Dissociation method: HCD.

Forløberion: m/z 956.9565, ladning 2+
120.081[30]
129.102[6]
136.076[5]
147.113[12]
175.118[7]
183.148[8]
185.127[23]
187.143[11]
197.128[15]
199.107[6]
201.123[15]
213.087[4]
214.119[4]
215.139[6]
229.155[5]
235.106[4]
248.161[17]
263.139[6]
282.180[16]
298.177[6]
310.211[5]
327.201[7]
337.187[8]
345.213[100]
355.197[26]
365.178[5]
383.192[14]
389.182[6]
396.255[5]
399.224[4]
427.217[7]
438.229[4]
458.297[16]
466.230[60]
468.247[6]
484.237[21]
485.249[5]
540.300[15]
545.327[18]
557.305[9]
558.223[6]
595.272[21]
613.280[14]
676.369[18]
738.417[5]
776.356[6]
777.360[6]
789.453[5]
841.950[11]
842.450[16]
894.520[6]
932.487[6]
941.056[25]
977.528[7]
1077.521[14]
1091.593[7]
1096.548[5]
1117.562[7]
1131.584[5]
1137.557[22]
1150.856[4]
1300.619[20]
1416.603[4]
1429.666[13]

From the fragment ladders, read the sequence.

Neutral mass 1911.898 Da (precursor m/z 956.9565, 2+).

y ladder from the C-terminus, baseline water + proton = 19.018:
y1 147.113: +128.095 = K
y2 248.161: +101.048 = T
y3 345.213: +97.052 = P
y4 458.297: +113.084 = L/I
y5 545.327: +87.030 = S
y6 676.369: +131.042 = M
y7 789.453: +113.084 = L/I
y9 977.528: +188.075 = maybe G + M, or S + T; order not shown
y10 1137.557: +160.029 = C(+57.02)
y11 1300.619: +163.062 = Y
y12 1429.666: +129.047 = E
Step from the final y ion to the whole peptide (MH+): 483.24 = a gap (residues unknown)

b-ion ladder, read starting at the N-terminus, from a single proton (1.007):
b? 383.192: +382.185 = a gap (residues unknown)
b? 484.237: +101.045 = T
b? 613.280: +129.043 = E
b? 776.356: +163.076 = Y

Reading, N- to C-terminus: [gap 382.185]TEYC[+57.0215][gap 188.075]LMSLPTK (unresolved stretches are given as masses). L is written for L/I.

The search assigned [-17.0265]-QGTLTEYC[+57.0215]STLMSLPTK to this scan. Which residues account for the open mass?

[-17.0265]-QGTL weighs 382.185, for the gap of 382.185.
ST weighs 188.080, for the gap of 188.075.
Total: 1911.896 Da calculated, 1911.898 Da from the precursor.

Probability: 98%
Marked peaks: y1-H2O+ 129.102; immonium Y 136.076; y1+ 147.113; internal-TL-CO 187.143; internal-TL-H2O 197.128; internal-PT 199.107; internal-SL 201.123; internal-TL 215.139; y2+ 248.161; internal-SLP 298.177; y3-H2O+ 327.201; y3+ 345.213; a4+ 355.197; b4-H2O+ 365.178; b4+ 383.192; internal-SLPT 399.224; y4+ 458.297; b5-H2O+ 466.230; b5+ 484.237; y5+ 545.327; b6-H2O+ 595.272; b6+ 613.280; y6+ 676.369; b7+ 776.356; y7+ 789.453; y9+ 977.528; y10+ 1137.557; y11+ 1300.619; y12+ 1429.666